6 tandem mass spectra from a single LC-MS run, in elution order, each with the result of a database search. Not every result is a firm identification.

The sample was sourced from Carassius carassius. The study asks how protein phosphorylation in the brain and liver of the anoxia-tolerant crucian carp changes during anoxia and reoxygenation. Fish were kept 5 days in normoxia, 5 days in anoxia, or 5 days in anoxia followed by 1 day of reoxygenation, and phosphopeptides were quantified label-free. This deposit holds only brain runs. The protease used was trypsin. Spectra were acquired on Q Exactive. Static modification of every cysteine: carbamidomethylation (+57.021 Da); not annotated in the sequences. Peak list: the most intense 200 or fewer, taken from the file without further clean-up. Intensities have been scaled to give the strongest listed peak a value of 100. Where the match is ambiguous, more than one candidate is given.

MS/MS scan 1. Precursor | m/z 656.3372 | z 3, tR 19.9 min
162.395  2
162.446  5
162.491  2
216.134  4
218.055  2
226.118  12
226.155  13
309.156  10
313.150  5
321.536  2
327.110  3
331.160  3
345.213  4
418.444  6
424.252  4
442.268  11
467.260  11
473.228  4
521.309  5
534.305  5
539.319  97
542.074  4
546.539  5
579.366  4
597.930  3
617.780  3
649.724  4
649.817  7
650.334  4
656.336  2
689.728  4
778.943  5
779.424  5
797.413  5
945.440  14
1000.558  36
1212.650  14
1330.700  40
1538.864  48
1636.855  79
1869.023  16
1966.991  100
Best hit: N[Deamidated]SKPQIQPKPQT[Phospho]PPPTK (0.70)
Measured neutral mass: 1965.990 Da
Peak annotations: 1966.991 is precursor, 539.319 is y(5), 1636.855 is y(14), 1538.864 is y(14)-H3PO4, 1330.700 is b(12)-H3PO4, 945.440 is y(8), 226.155 is int. KP, 226.118 is int. PQ, 467.260 is int. PQIQ, 442.268 is y(4), 649.817 is y(11)^2, 521.309 is y(5)-H2O, 797.413 is b(7), 313.150 is b(3)-H2O, 345.213 is y(3), 650.334 is precursor-H2O^3, 473.228 is y(8)^2, 216.134 is int. SK, 424.252 is y(4)-H2O, 331.160 is b(3), 656.336 is precursor^3

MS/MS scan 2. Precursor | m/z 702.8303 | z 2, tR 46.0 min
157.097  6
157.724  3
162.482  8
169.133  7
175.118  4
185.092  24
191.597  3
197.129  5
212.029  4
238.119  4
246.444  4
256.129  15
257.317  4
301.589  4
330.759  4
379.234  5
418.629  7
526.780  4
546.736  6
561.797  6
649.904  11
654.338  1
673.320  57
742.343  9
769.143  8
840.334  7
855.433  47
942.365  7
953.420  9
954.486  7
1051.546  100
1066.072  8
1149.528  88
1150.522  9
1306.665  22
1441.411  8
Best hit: SPAPVLS[Phospho]PGSQER (0.99)
Molecular formula: C56H94N17O23P
Measured neutral mass: 1403.646 Da
Peak annotations: 1051.546 is y(10)-H3PO4, 1149.528 is y(10), 673.320 is y(6), 855.433 is y(8)-H3PO4, 185.092 is b(2), 256.129 is b(3), 1150.522 is y(10) M+1, 742.343 is y(7)-H3PO4, 169.133 is int. PV-CO, 157.097 is a(2), 561.797 is y(11)-H3PO4^2, 197.129 is int. PV, 238.119 is b(3)-H2O, 175.118 is y(1)

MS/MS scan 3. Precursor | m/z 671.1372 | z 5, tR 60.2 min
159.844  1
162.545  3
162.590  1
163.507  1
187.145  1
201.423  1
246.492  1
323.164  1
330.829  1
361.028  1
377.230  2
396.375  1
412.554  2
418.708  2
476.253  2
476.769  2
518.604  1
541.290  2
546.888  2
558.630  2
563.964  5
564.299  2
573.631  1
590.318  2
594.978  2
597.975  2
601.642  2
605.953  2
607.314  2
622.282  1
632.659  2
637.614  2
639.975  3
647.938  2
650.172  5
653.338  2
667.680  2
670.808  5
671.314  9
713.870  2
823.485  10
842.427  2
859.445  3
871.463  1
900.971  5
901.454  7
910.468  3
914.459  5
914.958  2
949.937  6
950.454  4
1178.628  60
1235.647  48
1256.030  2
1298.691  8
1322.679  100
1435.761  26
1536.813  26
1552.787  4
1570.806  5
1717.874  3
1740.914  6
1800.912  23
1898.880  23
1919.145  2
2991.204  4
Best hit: N[Deamidated]S[Phospho]PTKAPVRNLHQSGFTLSGPEEAPVRPAGR (0.55); NS[Phospho]PTKAPVRN[Deamidated]LHQSGFTLSGPEEAPVRPAGR (0.30)
From protein: Dihydropyrimidinase-related protein 3 (LOC113063822, A0A6P6LZU9)
Location: 521-551
Measured neutral mass: 3350.650 Da
Peak annotations for the leading candidate: 1322.679 is y(13), 1178.628 is y(11), 1235.647 is y(12), 1435.761 is y(14), 1536.813 is y(15), 1898.880 is b(17)-H2O, 823.485 is y(8), 1298.691 is b(12)-H3PO4, 1740.914 is y(17), 949.937 is b(17)-H2O^2, 1570.806 is b(15)-H3PO4, 1717.874 is b(16)-H3PO4, 859.445 is b(16)-H3PO4^2, 541.290 is y(10)^2, 412.554 is y(12)^3, 476.769 is y(9)^2, 605.953 is b(16)^3

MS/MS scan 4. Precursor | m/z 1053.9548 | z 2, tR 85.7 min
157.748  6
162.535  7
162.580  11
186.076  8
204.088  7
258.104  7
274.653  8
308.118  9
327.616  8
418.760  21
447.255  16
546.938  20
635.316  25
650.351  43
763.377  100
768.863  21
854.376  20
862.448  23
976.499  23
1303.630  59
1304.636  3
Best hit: T[Phospho]SLN[Deamidated]GYSPTENVGAGMTQAK (0.90)
Molecular formula: C84H136N23O36PS
From protein: Heat shock 70 kDa protein 12A (hspa12a, A0A6P6R8L2)
Location: 259-278
Measured neutral mass: 2105.895 Da
Peak annotations: 763.377 is y(8), 1303.630 is y(13), 635.316 is y(6), 976.499 is y(10), 862.448 is y(9), 768.863 is y(15)-NH3^2, 854.376 is y(17)-H2O^2, 447.255 is y(4), 1304.636 is y(13) M+1

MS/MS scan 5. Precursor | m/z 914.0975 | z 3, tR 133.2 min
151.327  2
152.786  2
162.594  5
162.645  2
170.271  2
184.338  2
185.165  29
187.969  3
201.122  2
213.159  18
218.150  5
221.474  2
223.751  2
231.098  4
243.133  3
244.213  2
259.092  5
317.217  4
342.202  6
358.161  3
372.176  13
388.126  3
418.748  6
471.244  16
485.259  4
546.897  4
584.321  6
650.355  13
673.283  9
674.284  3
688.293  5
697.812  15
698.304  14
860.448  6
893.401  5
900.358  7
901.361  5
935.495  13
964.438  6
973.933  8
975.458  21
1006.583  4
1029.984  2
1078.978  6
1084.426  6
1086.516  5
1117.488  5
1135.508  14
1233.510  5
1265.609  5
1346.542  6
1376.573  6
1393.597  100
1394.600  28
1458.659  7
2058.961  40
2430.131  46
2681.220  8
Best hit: IVEEIIQ[Deamidated]ET[Phospho]KGESDLDDDLAEVAK (0.85)
Molecular formula: C113H187N26O50P
From protein: Neurofilament medium polypeptide-like (LOC113107039, A0A6P6PV22)
Location: 412-435
Measured neutral mass: 2739.271 Da
Peak annotations: 2430.131 is y(22)-H3PO4, 2058.961 is y(19)-H3PO4, 185.165 is a(2), 975.458 is y(9), 213.159 is b(2), 471.244 is b(4), 1135.508 is y(20)^2, 372.176 is int. EEI, 1458.659 is y(14)-H2O, 1078.978 is y(19)^2, 342.202 is b(3), 584.321 is b(5), 218.150 is y(2), 259.092 is int. EE, 893.401 is y(16)^2, 1086.516 is y(20)-H3PO4^2, 231.098 is int. EE-CO, 485.259 is int. EEII, 317.217 is y(3), 358.161 is int. VEE, 243.133 is int. EI, 1029.984 is y(19)-H3PO4^2, 201.122 is y(2)-NH3

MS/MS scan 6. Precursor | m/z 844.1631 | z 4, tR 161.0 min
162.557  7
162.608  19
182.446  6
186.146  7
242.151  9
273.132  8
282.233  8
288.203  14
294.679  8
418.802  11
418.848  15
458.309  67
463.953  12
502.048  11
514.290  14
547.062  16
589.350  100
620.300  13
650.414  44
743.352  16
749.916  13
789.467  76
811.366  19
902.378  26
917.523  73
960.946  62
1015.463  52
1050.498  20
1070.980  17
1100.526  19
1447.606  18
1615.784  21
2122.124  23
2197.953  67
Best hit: RDNIQDCIIEEEVHVS[Phospho]PTLQQSIMGILR (0.70); RDNIQDCIIEEEVHVSPT[Phospho]LQQSIMGILR (0.20)
The site of the modification is ambiguous.
From protein: Synemin (synm, A0A6P6RDQ3)
Location: 818-845
Measured neutral mass: 3372.623 Da
Peak annotations for the leading candidate: 589.350 is y(5), 789.467 is y(7), 917.523 is y(8), 458.309 is y(4), 2197.953 is b(18)-H2O, 1015.463 is b(8), 902.378 is b(7), 514.290 is y(9)-H2O^2, 288.203 is y(2), 242.151 is int. IQ